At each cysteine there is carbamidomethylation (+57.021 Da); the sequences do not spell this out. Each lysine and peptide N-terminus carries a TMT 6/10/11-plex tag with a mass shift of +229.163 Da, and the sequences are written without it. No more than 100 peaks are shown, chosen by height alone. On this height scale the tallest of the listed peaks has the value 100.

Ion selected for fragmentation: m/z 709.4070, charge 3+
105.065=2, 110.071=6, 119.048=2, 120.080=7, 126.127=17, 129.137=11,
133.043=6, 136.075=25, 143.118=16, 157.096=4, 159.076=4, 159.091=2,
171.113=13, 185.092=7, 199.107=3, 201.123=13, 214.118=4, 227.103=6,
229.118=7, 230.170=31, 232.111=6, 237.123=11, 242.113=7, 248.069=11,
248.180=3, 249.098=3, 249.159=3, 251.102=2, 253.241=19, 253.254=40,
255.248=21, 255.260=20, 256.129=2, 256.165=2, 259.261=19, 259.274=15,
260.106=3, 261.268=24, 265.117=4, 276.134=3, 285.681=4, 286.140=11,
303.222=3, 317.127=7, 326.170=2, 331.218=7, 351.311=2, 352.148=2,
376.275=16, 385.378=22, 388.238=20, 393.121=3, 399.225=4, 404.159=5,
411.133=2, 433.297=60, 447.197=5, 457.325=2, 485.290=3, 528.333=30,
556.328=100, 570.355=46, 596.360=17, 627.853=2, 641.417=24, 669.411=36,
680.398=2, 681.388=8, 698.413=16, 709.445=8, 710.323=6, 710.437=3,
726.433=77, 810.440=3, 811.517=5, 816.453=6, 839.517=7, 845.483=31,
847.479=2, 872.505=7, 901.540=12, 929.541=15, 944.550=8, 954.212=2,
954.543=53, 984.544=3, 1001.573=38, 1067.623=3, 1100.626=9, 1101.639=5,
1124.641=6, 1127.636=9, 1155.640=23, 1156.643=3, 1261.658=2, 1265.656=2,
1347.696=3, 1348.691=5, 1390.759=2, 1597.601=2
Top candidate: RLEMGLPEVYLYGK
Certainty: near certain
Lower-ranked matches: -
Chemical formula: C93[13C]8H162N20[15N]2O25S | Theoretical neutral mass: 2125.2011 Da | Mass error: -0.9 ppm | Bond coverage: 8 of 13 | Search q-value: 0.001 | Protein's organism: Mytilus galloprovincialis | Observed mass: 2125.199 Da | Stretches of unproven order: R1-G5, Y10-L11
Peak assignments: 376.275 = y1, 433.297 = y2, 596.360 = y3, 872.505 = y5, 1100.626 = y7, 816.453 = b5, 929.541 = b6, 1155.640 = b8, 627.853 = b9++, 954.543 = y6-NH3, 1127.636 = a8, 136.075 = imm(Y), 230.170 = tag ion, 126.127 = reporter ion, 129.137 = reporter ion, 1101.639 = y7 M+1, 1156.643 = b8 M+1
Another precursor seems to contribute: TGPAIGIDLGTTYSCVGVFQHGK [z=4] - 388.238 = b2, 485.290 = b3, 556.328 = b4, 570.355 = y3, 669.411 = b5, 698.413 = y4, 726.433 = b6, 839.517 = b7, 845.483 = y5, 944.550 = y6, 1001.573 = y7, 1067.623 = b9, 1347.696 = y10

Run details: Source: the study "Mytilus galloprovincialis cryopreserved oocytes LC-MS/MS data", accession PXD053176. Sampled organism(s): Mytilus galloprovincialis. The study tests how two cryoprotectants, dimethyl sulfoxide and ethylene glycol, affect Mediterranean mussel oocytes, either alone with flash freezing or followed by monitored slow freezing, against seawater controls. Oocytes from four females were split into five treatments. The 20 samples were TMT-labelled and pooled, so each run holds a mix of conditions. Sample conditions: material: oocytes; multiplexed conditions: seawater control, DMSO 1.5 M, ethylene glycol 1.5 M, each cryoprotectant with flash freezing or monitored slow freezing; fraction: 7. Digestion of the proteins employed trypsin. Spectrometer: LTQ Orbitrap Elite.